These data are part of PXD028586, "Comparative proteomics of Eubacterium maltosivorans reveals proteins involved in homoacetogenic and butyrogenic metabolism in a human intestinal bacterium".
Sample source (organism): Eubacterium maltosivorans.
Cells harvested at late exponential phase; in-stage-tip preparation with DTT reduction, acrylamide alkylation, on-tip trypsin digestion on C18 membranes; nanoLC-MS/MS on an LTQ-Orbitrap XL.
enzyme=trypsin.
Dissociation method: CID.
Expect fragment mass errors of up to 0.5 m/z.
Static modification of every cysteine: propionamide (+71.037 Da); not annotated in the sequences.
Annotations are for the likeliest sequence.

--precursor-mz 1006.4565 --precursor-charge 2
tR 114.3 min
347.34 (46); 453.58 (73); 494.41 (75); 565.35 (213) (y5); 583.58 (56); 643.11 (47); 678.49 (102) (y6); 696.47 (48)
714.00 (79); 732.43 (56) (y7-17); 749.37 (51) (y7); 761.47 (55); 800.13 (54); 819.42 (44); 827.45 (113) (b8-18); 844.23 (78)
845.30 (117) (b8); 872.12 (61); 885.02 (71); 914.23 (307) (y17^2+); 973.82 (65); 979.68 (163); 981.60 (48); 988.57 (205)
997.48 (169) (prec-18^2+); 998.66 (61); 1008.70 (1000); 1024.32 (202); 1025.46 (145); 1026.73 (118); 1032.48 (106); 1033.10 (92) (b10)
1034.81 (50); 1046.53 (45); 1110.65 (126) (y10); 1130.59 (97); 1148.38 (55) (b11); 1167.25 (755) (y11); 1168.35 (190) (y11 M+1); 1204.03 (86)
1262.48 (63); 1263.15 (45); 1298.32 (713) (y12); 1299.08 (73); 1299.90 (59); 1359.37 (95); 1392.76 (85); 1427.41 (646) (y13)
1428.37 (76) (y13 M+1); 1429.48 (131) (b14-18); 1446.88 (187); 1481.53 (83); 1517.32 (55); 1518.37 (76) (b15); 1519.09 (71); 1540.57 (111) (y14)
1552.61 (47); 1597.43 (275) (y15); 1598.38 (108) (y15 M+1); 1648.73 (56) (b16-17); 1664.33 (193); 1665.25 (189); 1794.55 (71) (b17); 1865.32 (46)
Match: AIN(+0.98)DGLEMGMDDAIAFEAK (0.85); or AINDGLEMGMDDAIAFEAK via the M+1 peak (0.05)
Deamidation and a 13C precursor both add about 1 Da.
Calculated mass: 2010.8914 Da
Error: +3.5 ppm
Explained intensity: 51%
Bonds covered: 14 of 18
Source protein: short-chain-enoyl-CoA hydratase (CPZ25_015200, A0A4P9CAJ7)
Position in protein: 210-228
Organism: Eubacterium maltosivorans
Precursor neutral mass: 2010.898 Da
Order not shown by the fragments: A1-I2, N3-D4, F16-E17, A18-K19